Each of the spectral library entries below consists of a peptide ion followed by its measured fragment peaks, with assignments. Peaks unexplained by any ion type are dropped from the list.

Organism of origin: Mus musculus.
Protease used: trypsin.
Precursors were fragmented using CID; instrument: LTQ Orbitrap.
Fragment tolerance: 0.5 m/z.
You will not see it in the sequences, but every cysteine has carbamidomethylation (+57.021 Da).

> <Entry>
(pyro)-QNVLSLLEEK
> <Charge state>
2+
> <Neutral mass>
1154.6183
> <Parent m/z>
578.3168
| m/z | INTENSITY | annotation |
| ---: | ---: | ---: |
| 751.19 | 100 | b7 |
| 718.62 | 83 | y6 |
| 438.08 | 66 | b4 |
| 405.16 | 63 | y3 |
| 620.28 | 59 | b6-18 |
| 631.37 | 54 | y5 |
| 518.39 | 51 | y4 |
| 831.24 | 42 | y7 |
| 525.20 | 32 | b5 |
| 325.05 | 22 | b3 |
| 613.23 | 20 | y5-18 |
| 569.48 | 17 | prec-18^2 |
| 416.38 | 12 | y7^2 |
| 507.05 | 9 | b5-18 |
| 276.14 | 6 | y2 |
| 632.36 | 4 | y5 13C |
| 297.11 | 2 | a3 |
//
Estimated confidence: almost certain

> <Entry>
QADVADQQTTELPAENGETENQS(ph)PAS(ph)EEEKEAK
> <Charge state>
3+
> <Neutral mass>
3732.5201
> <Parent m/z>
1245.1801
| m/z | INTENSITY | annotation |
| ---: | ---: | ---: |
| 1217.59 | 100 | y21^2 |
| 1212.62 | 30 | prec-98^3 |
| 1274.16 | 26 | y22^2 |
| 1168.59 | 17 | y21-98^2 |
| 1208.95 | 17 | y21-17^2 or y21-18^2 |
| 1389.21 | 11 | y24^2 |
| 1225.23 | 9 | y22-98^2 |
| 1011.94 | 5 | y17^2 |
| 1133.62 | 4 | y19^2 |
| 1338.53 | 4 | y23^2 |
| 1197.38 | 4 | y10 |
| 1068.90 | 3 | y18^2 |
| 869.84 | 3 | y15-98^2 |
| 1187.44 | 3 | b11 |
| 1029.35 | 3 | y8 |
| 1188.44 | 2 | b11 13C |
| 1364.51 | 2 | y11 |
//
Estimated confidence: almost certain

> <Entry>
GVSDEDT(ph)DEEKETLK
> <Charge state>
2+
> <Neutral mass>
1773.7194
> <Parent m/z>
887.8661
| m/z | INTENSITY | annotation |
| ---: | ---: | ---: |
| 838.79 | 100 | prec-98^2 |
| 809.94 | 13 | y13^2 |
| 766.24 | 9 | b7-18 or y12^2 |
| 699.79 | 9 | y11-18^2 |
| 991.57 | 5 | y8 |
| 801.16 | 5 | b8-98 |
| 876.39 | 5 | y7 |
| 747.34 | 4 | y6 |
| 1172.28 | 4 | y9 |
| 618.44 | 4 | y5 |
| 1189.45 | 4 | y10-98 |
| 490.27 | 3 | y4 |
| 760.75 | 3 | y13-98^2 |
| 361.29 | 3 | y3 |
| 1531.52 | 2 | y12 |
| 930.28 | 2 | b9-98 |
| 748.29 | 2 | y6 13C |
| 877.27 | 1 | y7 13C |
//
Estimated confidence: almost certain

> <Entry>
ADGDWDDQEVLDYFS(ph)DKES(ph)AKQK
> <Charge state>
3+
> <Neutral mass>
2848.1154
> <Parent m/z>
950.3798
| m/z | INTENSITY | annotation |
| ---: | ---: | ---: |
| 918.07 | 100 | prec-98^3 |
| 885.43 | 21 | b8-18 |
| 1245.89 | 15 | y19^2 |
| 855.99 | 14 | y21-98^3 |
| 888.72 | 13 | y21^3 |
| 811.17 | 9 | y13-98^2 |
| 803.22 | 9 | y12^2 |
| 590.79 | 8 | y9^2 |
| 859.99 | 7 | y13^2 |
| 745.97 | 6 | y11^2 |
| 1104.05 | 6 | y18-98^2 |
| 697.06 | 5 | y11-98^2 |
| 1152.97 | 4 | y18^2 |
| 1046.45 | 4 | y17-98^2 |
| 1014.30 | 3 | b9-18 |
| 642.25 | 3 | b6-18 |
| 660.18 | 2 | b6 |
//
Estimated confidence: highly likely
Other possibilities: ADGDWDDQEVLDY(ph)FSDKES(ph)AKQK [less likely]